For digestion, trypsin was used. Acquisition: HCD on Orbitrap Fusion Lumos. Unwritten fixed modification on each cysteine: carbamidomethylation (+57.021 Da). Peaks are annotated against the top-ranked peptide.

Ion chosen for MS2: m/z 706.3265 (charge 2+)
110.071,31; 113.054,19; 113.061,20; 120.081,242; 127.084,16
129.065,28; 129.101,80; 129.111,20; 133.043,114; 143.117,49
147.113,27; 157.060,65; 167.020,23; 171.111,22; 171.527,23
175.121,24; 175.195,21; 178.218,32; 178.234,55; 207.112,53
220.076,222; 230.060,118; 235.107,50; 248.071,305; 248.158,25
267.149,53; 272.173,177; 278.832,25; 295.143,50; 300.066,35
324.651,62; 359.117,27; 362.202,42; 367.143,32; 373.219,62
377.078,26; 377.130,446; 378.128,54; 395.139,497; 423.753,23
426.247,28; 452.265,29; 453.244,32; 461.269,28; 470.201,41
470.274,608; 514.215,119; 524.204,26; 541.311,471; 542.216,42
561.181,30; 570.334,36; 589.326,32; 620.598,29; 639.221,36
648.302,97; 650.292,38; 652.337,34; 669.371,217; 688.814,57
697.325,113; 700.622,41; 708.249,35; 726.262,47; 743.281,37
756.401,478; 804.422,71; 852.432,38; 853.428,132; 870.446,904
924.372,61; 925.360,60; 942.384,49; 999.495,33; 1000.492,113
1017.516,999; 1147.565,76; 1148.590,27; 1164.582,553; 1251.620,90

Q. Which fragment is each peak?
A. 175.121 -> y1; 272.173 -> y2; 373.219 -> y3; 470.274 -> y4; 541.311 -> y5; 669.371 -> y6; 756.401 -> y7; 870.446 -> y8; 1017.516 -> y9; 1164.582 -> y10; 1251.620 -> y11; 248.071 -> b2; 395.139 -> b3; 542.216 -> b4; 743.281 -> b6; 942.384 -> b8; 452.265 -> y4-H2O; 453.244 -> y4-NH3; 652.337 -> y6-NH3; 852.432 -> y8-H2O; 853.428 -> y8-NH3; 999.495 -> y9-H2O; 1000.492 -> y9-NH3; 1147.565 -> y10-NH3; 230.060 -> b2-H2O; 377.130 -> b3-H2O; 524.204 -> b4-H2O; 639.221 -> b5-NH3; 726.262 -> b6-NH3; 924.372 -> b8-H2O; 925.360 -> b8-NH3; 133.043 -> a1; 220.076 -> a2; 367.143 -> a3; 514.215 -> a4; 697.325 -> precursor-H2O²⁺; 207.112 -> int(SF-CO); 235.107 -> int(SF); 267.149 -> int(FF-CO); 295.143 -> int(FF); 120.081 -> Imm-F

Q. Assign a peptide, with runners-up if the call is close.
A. CSFFNSQAPTPR
Confidence: confident

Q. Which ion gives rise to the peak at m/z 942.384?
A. At m/z 942.384 the ion is b8, which denotes the first 8 residues (CSFFNSQA), charge 1+.